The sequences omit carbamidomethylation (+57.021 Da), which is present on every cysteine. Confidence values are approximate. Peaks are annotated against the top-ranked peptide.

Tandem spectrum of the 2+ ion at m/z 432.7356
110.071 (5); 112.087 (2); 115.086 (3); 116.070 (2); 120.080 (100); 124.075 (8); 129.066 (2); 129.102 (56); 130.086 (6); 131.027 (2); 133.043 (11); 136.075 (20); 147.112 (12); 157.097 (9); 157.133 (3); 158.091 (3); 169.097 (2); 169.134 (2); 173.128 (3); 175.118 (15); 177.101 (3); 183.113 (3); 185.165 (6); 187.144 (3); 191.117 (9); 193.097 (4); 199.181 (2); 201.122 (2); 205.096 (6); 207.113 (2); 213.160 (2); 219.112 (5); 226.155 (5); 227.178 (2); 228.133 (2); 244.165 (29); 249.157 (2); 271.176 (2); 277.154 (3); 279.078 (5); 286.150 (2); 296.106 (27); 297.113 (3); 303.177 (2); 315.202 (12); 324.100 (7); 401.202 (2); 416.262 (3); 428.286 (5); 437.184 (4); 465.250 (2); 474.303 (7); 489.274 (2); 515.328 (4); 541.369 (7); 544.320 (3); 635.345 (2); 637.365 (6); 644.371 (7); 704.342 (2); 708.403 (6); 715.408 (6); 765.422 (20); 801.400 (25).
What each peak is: {"y1": 147.112, "y2": 244.165, "y3": 315.202, "y4": 428.286, "y5": 541.369, "b2": 324.100, "b3": 437.184, "y1-H2O": 129.102, "y1-NH3": 130.086, "y2-H2O": 226.155, "a1": 133.043, "a2": 296.106, "imm. Y": 136.075}
Candidates:
#1 CYIIAPK (confidence 99%)
Elemental formula: C40H65N9O10S; Neutral mass: 863.457 Da; Residues the ladder does not order: C1-Y2
Likely interfering peptide: VGAYSVIR [z=2] - b2 157.097, y1 175.118, b3 228.133, y4 474.303, y5 637.365, y6 708.403, y7 765.422

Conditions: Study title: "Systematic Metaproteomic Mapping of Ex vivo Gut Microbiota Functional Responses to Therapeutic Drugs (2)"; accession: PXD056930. Ex vivo fecal microbiota cultured with drugs; proteins trypsin-digested; label-free nanoLC-MS/MS on C18 tip column, 1 h gradient, Orbitrap Exploris 480, DDA top-15 HCD. Recorded for this sample: organism: human gut metagenome; material: feces (ex vivo cultured gut microbiota). The proteins had been digested by trypsin. For these measurements the instrument was Orbitrap Exploris 480 and fragmentation was done by HCD.